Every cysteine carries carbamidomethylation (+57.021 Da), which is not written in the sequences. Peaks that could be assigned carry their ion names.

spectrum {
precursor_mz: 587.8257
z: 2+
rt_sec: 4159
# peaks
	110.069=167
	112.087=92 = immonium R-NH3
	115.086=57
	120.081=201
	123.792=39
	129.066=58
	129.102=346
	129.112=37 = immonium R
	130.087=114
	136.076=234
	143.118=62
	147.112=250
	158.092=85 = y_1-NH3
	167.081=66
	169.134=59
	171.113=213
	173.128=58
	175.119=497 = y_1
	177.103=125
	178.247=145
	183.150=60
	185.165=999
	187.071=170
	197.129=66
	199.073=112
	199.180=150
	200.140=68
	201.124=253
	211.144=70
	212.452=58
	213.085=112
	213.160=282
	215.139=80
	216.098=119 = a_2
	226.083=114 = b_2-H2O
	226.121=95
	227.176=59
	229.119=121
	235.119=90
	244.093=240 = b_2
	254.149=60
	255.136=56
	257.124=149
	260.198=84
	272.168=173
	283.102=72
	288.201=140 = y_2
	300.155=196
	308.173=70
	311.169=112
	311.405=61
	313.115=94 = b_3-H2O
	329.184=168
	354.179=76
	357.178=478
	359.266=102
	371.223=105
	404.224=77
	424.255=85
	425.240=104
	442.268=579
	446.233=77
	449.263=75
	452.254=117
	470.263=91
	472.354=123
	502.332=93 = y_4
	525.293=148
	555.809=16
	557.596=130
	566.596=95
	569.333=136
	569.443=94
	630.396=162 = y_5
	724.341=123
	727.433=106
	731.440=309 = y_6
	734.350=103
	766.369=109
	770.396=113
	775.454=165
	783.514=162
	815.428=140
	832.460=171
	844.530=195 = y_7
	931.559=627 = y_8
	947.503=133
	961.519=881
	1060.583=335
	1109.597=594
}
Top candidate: NESLTQTLLR
Match confidence: high
Other contenders: none close
Mods: none
Chemical formula: C49H87N15O18
Monoisotopic mass: 1173.6354 Da
Matched intensity: 19%
Cleavages seen: 7 of 9
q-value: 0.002
Source protein: Coiled-coil domain-containing protein 40 (g.30339, A0A1B6F188)
Precursor neutral mass: 1173.637 Da

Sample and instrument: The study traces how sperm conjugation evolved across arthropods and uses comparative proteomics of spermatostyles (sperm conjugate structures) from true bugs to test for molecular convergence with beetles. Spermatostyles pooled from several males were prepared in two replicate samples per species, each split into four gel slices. Sample details: organism: Cuerna striata; material: spermatostyles (pooled from several males); extract: SDS-PAGE gel slice, in-gel tryptic digest; fraction: gel slice 3. Cleavage enzyme: trypsin. For these measurements the instrument was Orbitrap Fusion Lumos.